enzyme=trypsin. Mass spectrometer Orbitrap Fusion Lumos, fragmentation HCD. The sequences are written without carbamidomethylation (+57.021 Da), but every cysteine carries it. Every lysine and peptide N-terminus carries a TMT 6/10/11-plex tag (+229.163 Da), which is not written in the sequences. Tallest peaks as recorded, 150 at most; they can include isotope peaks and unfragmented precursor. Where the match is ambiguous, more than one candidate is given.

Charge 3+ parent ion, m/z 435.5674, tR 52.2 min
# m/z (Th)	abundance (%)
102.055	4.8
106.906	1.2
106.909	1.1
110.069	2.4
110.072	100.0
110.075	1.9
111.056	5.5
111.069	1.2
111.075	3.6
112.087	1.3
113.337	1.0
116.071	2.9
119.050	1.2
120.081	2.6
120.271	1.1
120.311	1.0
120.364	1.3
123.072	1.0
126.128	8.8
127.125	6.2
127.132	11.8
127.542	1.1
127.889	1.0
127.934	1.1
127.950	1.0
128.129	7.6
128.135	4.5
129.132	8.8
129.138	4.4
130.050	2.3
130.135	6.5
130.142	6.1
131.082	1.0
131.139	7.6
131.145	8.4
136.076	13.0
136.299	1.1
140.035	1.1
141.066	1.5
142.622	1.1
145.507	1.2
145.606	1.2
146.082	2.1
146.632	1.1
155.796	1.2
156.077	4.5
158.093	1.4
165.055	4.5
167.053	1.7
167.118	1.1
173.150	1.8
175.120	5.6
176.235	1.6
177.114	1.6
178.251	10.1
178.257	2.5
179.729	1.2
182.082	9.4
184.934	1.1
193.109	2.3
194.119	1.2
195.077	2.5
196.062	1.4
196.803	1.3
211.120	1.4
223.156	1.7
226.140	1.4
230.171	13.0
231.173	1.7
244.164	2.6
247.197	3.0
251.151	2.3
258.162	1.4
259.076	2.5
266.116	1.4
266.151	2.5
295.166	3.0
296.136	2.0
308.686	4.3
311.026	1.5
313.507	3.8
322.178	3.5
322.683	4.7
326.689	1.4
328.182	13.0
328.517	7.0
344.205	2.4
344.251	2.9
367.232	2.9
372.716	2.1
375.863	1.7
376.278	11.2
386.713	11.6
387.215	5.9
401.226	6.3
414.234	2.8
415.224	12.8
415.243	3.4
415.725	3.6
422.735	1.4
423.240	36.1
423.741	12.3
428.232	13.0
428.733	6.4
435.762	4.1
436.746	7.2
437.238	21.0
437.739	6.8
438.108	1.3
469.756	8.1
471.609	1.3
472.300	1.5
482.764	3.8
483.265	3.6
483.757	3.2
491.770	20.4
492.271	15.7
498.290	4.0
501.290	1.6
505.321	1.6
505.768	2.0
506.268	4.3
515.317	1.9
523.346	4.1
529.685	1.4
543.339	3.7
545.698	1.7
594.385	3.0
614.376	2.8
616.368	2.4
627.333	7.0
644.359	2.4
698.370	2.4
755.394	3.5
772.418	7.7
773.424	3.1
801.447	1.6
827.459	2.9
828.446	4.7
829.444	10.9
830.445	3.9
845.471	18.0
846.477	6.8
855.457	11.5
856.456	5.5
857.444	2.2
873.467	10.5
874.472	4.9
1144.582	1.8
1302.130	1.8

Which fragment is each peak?
  182.082 y1
  295.166 y2
  515.317 b2
  258.162 b2²⁺
  644.359 b3
  322.683 b3²⁺
  772.418 b5
  386.713 b5²⁺
  873.467 b6
  437.238 b6²⁺
  505.768 b7²⁺
  498.290 b2-NH3
  627.333 b3-NH3
  698.370 b4-NH3
  755.394 b5-NH3
  855.457 b6-H2O
  428.232 b6-H2O²⁺
  616.368 a3
  845.471 a6
  223.156 int HL-CO
  251.151 int HL
  296.136 int GTH
  102.055 immonium E
  110.072 immonium H
  112.087 immonium R-NH3
  136.076 immonium Y
  230.171 cleaved tag
  126.128 reporter
  127.125 reporter
  127.132 reporter
  128.129 reporter
  128.135 reporter
  129.132 reporter
  129.138 reporter
  130.135 reporter
  130.142 reporter
  131.139 reporter
  131.145 reporter
  231.173 cleaved tag+i
  387.215 b5²⁺+i
  428.733 b6-H2O²⁺+i
  437.739 b6²⁺+i
  773.424 b5+i
  846.477 a6+i
  856.456 b6-H2O+i
  874.472 b6+i

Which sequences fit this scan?
1) REEAGTHLY | confident, 98%

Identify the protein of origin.
GCN5-related N-acetyltransferase (Dhaf_2123, B8FS21), residues 61 to 69.

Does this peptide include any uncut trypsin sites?
1 left uncut: after R1.

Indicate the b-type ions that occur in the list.
b2, b3, b5, b6 and b7.

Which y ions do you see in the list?
y1 and y2.